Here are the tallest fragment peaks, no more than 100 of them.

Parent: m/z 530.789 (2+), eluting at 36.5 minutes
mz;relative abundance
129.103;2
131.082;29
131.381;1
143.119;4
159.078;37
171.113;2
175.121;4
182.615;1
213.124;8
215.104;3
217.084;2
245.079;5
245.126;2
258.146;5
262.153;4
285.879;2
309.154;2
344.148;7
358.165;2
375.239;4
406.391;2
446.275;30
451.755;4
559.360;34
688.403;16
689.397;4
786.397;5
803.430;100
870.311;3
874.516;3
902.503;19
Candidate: SAVN(deam)EIALSR (prob. 99%)
Calculated mass: 1059.5560 Da; Matched intensity: 92%; Protein match: Deuterosome assembly protein 1 (DEUP1, Q05D60); Neutral mass: 1059.563 Da
Fragment annotation: 175.12: y1; 262.15: y2; 375.24: y3; 446.28: y4; 559.36: y5; 688.40: y6; 803.43: y7; 902.50: y8; 451.76: y8^2; 159.08: b2; 258.15: b3; 245.13: y2-NH3; 786.40: y7-NH3; 131.08: a2; 143.12: int(AV-CO); 171.11: int(AV); 215.10: int(VN(deam)); 217.08: int(N(deam)E-CO); 245.08: int(N(deam)E); 344.15: int(VN(deam)E); 358.17: int(N(deam)EI)

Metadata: The biological material was derived from Homo sapiens. Protease: trypsin. MS2 fragmentation method: HCD.